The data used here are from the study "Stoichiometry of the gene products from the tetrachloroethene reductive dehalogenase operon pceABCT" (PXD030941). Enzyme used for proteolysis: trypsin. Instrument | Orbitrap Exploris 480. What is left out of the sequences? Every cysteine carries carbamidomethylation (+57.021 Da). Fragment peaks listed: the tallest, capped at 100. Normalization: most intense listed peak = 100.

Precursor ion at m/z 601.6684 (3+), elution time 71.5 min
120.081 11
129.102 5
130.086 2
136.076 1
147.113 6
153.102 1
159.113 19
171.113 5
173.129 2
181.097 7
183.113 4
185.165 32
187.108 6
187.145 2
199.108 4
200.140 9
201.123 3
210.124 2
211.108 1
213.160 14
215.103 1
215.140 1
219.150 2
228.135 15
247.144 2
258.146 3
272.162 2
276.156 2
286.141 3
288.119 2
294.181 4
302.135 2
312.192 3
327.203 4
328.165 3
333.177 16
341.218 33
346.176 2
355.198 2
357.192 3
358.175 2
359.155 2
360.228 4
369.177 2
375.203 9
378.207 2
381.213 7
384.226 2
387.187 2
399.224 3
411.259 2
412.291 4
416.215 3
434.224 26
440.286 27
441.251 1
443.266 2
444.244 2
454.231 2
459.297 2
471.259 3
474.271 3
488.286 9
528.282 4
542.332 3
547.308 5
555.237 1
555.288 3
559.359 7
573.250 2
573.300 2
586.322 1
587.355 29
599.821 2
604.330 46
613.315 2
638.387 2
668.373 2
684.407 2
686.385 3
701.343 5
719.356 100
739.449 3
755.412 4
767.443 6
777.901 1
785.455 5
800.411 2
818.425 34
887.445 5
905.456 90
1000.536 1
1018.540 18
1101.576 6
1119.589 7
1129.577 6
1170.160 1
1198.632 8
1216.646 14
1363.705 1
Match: LVQVFPTISVDGLTGEK - 99%
Molecular formula: C82H135N19O26; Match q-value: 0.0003
Assignments: imm. F 120.081, y1-H2O 129.102, y1-NH3 130.086, y1 147.113, int(SV-CO) 159.113, int(GL) 171.113, int(IS-CO) 173.129, int(PT-H2O) 181.097, int(IS-H2O) 183.113, a2 185.165, int(SV) 187.108, int(TI-CO) 187.145, int(PT) 199.108, int(VQ-CO) 200.140, int(IS) 201.123, b2 213.160, int(VD) 215.103, int(TI) 215.140, int(VF-CO) 219.150, int(VQ) 228.135, int(VF) 247.144, y2-H2O 258.146, int(GLT) 272.162, y2 276.156, int(DGL) 286.141, int(TGE) 288.119, int(PTI-H2O) 294.181, int(SVD) 302.135, int(PTI) 312.192, int(VQV) 327.203, int(FPT-H2O) 328.165, y3 333.177, b3 341.218, int(FPT) 346.176, int(SVDG) 359.155, int(QVF) 375.203, int(DGLT) 387.187, int(PTIS) 399.224, a4 412.291, y4-H2O 416.215, y4 434.224, b4 440.286, int(VQVF) 474.271, y5 547.308, a5 559.359, y6-H2O 586.322, b5 587.355, y12-H2O²⁺ 599.821, y6 604.330, int(PTISVD) 613.315, b6 684.407, y7-H2O 701.343, y7 719.356, b7-H2O 767.443, b7 785.455, y8-H2O 800.411, y8 818.425, y9-H2O 887.445, y9 905.456, y10-H2O 1000.536, y10 1018.540, y11-H2O 1101.576, y11 1119.589, y12-H2O 1198.632, y12 1216.646, y13 1363.705